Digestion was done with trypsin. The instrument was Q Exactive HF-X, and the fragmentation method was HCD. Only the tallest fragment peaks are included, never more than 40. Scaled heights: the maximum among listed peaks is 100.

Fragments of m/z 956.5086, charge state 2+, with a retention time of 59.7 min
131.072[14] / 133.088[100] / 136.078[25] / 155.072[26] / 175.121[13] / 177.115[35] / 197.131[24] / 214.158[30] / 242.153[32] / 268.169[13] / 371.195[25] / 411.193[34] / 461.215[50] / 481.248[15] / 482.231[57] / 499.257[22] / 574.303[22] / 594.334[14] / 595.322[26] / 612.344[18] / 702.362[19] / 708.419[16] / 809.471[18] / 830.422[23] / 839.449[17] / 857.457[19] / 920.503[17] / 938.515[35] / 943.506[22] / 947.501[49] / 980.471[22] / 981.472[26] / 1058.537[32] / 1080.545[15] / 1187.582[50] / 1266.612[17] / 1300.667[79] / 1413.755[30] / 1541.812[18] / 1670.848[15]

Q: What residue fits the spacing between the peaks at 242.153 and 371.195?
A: Peak-to-peak difference 129.042; matches glutamate (E), residue mass 129.043.

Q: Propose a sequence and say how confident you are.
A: QLEGAILEDIQQIGNDR
Probability correct: 99%

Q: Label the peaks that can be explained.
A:
  175.121 y1
  461.215 y4
  574.303 y5
  702.362 y6
  830.422 y7
  943.506 y8
  1058.537 y9
  1187.582 y10
  1300.667 y11
  1413.755 y12
  1541.812 y14
  1670.848 y15
  242.153 b2
  371.195 b3
  499.257 b5
  612.344 b6
  411.193 b4-NH3
  481.248 b5-H2O
  482.231 b5-NH3
  594.334 b6-H2O
  595.322 b6-NH3
  214.158 a2
  947.501 precursor-H2O++

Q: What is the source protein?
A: Rqc2 homolog RqcH (rqcH, A0A2R8A0A1, Carnobacterium divergens), residues 82 to 98.